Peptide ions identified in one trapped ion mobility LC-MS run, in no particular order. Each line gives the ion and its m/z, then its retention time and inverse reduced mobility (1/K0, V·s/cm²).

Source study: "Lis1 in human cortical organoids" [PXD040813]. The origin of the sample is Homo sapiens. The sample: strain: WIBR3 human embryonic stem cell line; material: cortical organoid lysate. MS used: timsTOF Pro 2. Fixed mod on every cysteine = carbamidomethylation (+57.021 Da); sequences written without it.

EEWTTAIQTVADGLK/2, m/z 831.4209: 72.4 min, 1/K0 1.061
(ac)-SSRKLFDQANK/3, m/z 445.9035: 33.6 min, 1/K0 0.781
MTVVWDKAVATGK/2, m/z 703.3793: 37.6 min, 1/K0 0.974
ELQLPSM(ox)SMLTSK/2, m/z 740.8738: 58.5 min, 1/K0 0.972
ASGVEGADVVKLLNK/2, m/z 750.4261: 47.3 min, 1/K0 1.024
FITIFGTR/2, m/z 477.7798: 56.5 min, 1/K0 0.796
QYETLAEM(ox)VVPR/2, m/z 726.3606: 47.9 min, 1/K0 0.943
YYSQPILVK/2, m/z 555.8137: 35.3 min, 1/K0 0.838
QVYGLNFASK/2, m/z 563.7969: 41.5 min, 1/K0 0.852
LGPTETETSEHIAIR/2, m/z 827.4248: 32.8 min, 1/K0 1.048
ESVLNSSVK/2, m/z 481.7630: 16.2 min, 1/K0 0.796
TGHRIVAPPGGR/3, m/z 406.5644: 8.7 min, 1/K0 0.694
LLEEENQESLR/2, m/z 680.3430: 28.8 min, 1/K0 0.924
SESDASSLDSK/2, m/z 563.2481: 6.5 min, 1/K0 0.829
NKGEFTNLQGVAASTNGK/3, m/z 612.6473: 30.4 min, 1/K0 0.860
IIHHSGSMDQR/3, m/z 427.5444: 3.5 min, 1/K0 0.717
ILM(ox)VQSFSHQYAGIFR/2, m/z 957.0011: 62.4 min, 1/K0 1.188
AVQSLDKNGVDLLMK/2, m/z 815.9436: 47.3 min, 1/K0 1.041
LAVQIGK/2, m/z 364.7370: 22.7 min, 1/K0 0.693
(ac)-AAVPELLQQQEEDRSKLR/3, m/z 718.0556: 53.6 min, 1/K0 0.900
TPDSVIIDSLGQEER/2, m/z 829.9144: 54.5 min, 1/K0 1.016
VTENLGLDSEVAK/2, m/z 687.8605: 37.2 min, 1/K0 0.960
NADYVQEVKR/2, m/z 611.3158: 13.3 min, 1/K0 0.905
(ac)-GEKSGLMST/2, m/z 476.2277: 18.2 min, 1/K0 0.768
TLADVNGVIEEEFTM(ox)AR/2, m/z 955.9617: 67.7 min, 1/K0 1.082
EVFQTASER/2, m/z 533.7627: 15.3 min, 1/K0 0.822
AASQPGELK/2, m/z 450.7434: 6.8 min, 1/K0 0.755
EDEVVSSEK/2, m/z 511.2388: 6.8 min, 1/K0 0.794
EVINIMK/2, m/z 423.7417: 37.7 min, 1/K0 0.755
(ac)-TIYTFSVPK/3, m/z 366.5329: 11.2 min, 1/K0 0.674
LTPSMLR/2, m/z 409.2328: 26.1 min, 1/K0 0.739
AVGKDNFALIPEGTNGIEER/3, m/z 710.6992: 51.2 min, 1/K0 0.845
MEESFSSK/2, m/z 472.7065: 11.0 min, 1/K0 0.797
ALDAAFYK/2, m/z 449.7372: 33.7 min, 1/K0 0.750
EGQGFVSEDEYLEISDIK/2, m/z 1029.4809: 65.0 min, 1/K0 1.135
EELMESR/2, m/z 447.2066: 11.8 min, 1/K0 0.779
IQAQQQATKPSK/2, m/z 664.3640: 4.0 min, 1/K0 0.942
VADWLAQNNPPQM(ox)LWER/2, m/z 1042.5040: 62.8 min, 1/K0 1.136
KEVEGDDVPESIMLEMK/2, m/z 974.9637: 56.2 min, 1/K0 1.093
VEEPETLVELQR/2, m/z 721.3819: 48.5 min, 1/K0 0.948